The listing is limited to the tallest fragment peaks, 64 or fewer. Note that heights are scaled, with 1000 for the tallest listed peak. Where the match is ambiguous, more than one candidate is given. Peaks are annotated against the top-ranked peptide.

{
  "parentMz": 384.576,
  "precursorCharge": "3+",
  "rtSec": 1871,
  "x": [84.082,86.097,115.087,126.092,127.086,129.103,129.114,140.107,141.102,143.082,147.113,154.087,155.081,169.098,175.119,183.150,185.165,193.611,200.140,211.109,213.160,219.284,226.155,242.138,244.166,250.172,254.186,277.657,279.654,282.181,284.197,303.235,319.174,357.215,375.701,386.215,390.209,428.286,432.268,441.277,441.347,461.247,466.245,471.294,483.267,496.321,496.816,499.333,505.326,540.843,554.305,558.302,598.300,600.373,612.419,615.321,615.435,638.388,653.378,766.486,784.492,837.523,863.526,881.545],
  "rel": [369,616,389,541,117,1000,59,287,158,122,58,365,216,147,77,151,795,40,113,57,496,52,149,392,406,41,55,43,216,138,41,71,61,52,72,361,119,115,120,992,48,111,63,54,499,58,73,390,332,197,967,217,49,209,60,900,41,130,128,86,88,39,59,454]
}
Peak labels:
* 147.11 = y1 +K
* 244.17 = y2 +P
* 428.29 = y3 +K(prop)
* 600.37 = y5 +TA
* 784.49 = y6 +K(prop)
* 881.55 = y7 +P
* 441.28 = y7(2+)
* 505.33 = y8(2+) +K
* 540.84 = y9(2+) +A
* 143.08 = b2 +AA
* 129.10 = y1-H2O
* 226.16 = y2-H2O
* 766.49 = y6-H2O
* 863.53 = y7-H2O
* 432.27 = y7-H2O(2+)
* 496.32 = y8-H2O(2+)
* 496.82 = y8-NH3(2+)
* 127.09 = b3-H2O(2+)
* 115.09 = a2
* 357.22 = internal K(prop)TA
* 638.39 = internal PK(prop)TAK(prop)
* 84.08 = immonium K-NH3
Best hit: AAKPK(prop)TAK(prop)PK (90%)
Cleavages seen: 8 of 9; Taxon: Homo sapiens; Neutral mass: 1150.706 Da; Order taken from the database: T6-A7

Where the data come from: The origin of the sample is Homo sapiens. The sample: strain: U2OS; material: cells (histone gel bands from total extract). The peptides come from proteins digested with trypsin. Spectra were acquired by HCD fragmentation; the instrument was Q Exactive HF.